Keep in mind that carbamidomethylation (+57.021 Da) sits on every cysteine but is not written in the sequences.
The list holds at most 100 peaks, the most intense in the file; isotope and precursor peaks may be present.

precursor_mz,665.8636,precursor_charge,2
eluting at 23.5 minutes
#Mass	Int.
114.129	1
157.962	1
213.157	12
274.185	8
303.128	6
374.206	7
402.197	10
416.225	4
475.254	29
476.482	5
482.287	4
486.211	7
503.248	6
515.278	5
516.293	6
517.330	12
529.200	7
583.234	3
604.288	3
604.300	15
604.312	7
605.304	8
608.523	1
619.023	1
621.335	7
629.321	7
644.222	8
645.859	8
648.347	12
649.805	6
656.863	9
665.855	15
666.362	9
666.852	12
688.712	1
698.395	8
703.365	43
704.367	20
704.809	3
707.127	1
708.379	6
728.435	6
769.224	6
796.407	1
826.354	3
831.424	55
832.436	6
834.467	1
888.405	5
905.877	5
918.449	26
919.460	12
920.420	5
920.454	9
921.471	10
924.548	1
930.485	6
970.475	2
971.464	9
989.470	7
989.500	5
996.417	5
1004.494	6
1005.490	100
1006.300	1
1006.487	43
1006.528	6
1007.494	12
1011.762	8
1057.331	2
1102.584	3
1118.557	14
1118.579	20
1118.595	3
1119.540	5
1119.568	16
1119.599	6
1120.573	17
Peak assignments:
| m/z | ion |
|---|---|
| 274.19 | y2 |
| 475.25 | y4 |
| 604.30 | y5 |
| 703.37 | y6 |
| 831.42 | y7 |
| 416.23 | y7++ |
| 918.45 | y8 |
| 1005.49 | y9 |
| 503.25 | y9++ |
| 1118.58 | y10 |
| 213.16 | b2 |
| 482.29 | b5-H2O |
| 656.86 | prec-H2O++ |
| 303.13 | int SSQ |
| 402.20 | int SSQV |
| 605.30 | y5 iso1 |
| 704.37 | y6 iso1 |
| 919.46 | y8 iso1 |
| 1006.49 | y9 iso1 |
| 1007.49 | y9 iso2 |
Top candidate: VLISSQVESNVR
Estimated confidence: secure, 99%
Runners-up: none close
Modified residues: none
Elemental formula: C56H99N17O20
Calculated monoisotopic mass: 1329.7252 Da
Precursor error: -9.4 ppm
Share of listed intensity explained: 56%
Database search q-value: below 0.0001

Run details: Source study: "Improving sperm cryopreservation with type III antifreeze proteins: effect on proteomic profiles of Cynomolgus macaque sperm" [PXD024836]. Peptides were generated by digestion with trypsin. Instrument: timsTOF Pro.